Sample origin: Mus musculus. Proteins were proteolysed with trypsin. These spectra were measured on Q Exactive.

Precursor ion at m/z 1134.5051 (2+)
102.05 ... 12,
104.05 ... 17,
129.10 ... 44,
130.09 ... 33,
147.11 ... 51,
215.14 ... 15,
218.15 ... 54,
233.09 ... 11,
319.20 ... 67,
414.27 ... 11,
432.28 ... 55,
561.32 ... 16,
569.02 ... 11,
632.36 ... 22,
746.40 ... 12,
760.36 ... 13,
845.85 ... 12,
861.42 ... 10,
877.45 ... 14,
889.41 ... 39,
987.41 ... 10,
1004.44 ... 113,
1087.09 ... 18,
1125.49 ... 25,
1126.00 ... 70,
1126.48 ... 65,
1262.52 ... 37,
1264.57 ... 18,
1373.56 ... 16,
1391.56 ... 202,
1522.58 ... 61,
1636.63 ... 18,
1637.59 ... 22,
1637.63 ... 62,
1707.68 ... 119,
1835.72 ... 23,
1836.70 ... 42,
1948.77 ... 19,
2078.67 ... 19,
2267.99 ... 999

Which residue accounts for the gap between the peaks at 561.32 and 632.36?
The distance between the peaks is 71.04, which fits the residue mass of alanine (A), 71.04.

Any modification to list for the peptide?
No, nothing to report.

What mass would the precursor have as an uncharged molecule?
2266.996 Da, obtained as 2 × (m/z − 1.00728).

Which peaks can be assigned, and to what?
147.11: y1; 218.15: y2; 319.20: y3; 432.28: y4; 561.32: y5; 632.36: y6; 746.40: y7; 877.45: y8; 1264.57: y11; 760.36: b6; 889.41: b7; 1004.44: b8; 1262.52: b10; 1391.56: b11; 1522.58: b12; 1636.63: b13; 1707.68: b14; 1836.70: b15; 129.10: y1-H2O; 130.09: y1-NH3; 414.27: y4-H2O; 987.41: b8-NH3; 1373.56: b11-H2O; 102.05: a1; 233.09: a2; 861.42: a7; 1125.49: precursor-H2O++; 1126.00: precursor-NH3++; 2267.99: precursor; 215.14: internal LT; 104.05: imm(M)

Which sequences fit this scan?
EMTERLEDEEEMNAELTAK, 99%